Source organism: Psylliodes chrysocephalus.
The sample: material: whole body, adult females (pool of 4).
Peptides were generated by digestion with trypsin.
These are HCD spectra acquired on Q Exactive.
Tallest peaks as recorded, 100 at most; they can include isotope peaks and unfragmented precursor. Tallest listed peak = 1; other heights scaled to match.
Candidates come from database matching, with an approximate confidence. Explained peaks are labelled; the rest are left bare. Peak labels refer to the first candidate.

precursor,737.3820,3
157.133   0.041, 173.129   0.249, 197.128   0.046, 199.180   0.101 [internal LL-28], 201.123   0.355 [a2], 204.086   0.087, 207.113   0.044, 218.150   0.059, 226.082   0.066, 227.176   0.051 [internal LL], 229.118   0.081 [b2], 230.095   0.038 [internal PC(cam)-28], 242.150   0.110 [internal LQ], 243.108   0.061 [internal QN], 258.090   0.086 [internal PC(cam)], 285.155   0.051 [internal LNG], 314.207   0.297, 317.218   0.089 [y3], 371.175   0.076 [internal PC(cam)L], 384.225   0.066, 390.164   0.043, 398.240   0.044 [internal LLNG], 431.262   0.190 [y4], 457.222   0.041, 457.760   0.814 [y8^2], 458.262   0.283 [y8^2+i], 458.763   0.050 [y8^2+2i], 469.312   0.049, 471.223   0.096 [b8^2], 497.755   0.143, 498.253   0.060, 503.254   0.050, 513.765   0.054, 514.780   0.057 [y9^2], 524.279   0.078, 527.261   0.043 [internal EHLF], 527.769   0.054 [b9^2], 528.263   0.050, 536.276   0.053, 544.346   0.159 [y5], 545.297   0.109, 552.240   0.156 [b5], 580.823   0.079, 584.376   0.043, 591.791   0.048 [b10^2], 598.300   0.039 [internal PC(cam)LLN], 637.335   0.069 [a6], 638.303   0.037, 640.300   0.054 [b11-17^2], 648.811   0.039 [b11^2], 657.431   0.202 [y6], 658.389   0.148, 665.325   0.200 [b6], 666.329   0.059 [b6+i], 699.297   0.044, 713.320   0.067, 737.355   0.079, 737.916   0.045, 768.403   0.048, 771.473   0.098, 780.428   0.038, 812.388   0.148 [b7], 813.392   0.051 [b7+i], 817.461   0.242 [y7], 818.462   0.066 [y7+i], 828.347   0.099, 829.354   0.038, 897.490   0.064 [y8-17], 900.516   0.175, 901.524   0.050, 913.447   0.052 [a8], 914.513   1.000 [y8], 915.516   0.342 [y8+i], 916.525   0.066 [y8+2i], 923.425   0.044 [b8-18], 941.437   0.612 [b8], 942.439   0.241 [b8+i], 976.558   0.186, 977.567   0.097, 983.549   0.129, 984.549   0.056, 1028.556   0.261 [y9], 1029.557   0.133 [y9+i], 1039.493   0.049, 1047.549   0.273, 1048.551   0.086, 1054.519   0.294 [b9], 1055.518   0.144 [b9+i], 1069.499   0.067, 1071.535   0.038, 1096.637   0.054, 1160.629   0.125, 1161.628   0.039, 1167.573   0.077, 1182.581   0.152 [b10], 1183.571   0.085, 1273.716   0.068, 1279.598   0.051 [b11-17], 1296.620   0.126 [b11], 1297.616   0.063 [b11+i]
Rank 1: IDGEHLFELQNPC(cam)LLNGLK
Conf.: confident, 99%
Other contenders: none
Mods: carbamidomethylation on C13
Chemical formula: C98H156N26O30S
Theoretical neutral mass: 2209.1201 Da
Explained intensity: 65%
Organism: Psylliodes chrysocephalus
Neutral mass: 2209.124 Da